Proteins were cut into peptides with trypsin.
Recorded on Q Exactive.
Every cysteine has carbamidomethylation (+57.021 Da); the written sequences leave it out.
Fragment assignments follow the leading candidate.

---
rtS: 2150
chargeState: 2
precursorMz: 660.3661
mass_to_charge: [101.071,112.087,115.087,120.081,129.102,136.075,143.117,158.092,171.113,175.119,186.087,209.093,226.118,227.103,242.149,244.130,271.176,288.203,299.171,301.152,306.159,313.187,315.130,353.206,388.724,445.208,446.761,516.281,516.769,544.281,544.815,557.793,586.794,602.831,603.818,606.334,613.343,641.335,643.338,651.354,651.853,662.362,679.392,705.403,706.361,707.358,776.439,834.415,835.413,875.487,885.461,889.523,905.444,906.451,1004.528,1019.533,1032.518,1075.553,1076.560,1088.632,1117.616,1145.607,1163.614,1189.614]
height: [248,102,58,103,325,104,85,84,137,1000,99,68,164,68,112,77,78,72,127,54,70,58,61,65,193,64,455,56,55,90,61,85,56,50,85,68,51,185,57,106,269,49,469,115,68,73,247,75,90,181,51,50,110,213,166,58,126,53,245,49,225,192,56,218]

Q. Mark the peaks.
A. y1 at 175.119, y2 at 288.203, y5 at 679.392, y7^2 at 446.761, y10^2 at 603.818, b2 at 171.113, b3 at 299.171, b6 at 641.335, b8 at 885.461, b9 at 1032.518, b9^2 at 516.769, b10 at 1145.607, y1-NH3 at 158.092, y5-NH3 at 662.362, y7-NH3 at 875.487, y8-NH3 at 1004.528, y10-NH3 at 1189.614, a2 at 143.117, a3 at 271.176, a6 at 613.343, a10 at 1117.616, prec-H2O^2 at 651.354, prec-NH3^2 at 651.853, GQ internal at 186.087, GQE internal at 315.130, imm Q at 101.071, imm R-NH3 at 112.087, imm F at 120.081

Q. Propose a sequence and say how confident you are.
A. {"IGQEGRPFFLR": "99%"}

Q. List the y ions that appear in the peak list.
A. y1, y2, y5, y7 and y10.

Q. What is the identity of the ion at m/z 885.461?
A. That peak, m/z 885.461, is b8: the first 8 residues (IGQEGRPF), charge 1+.

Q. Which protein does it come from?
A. Uncharacterized protein (MXAN_6751, Q1CXK5), residues 150 to 160.

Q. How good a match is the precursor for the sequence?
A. Calculated m/z 660.3646 implies an error of +2.3 ppm.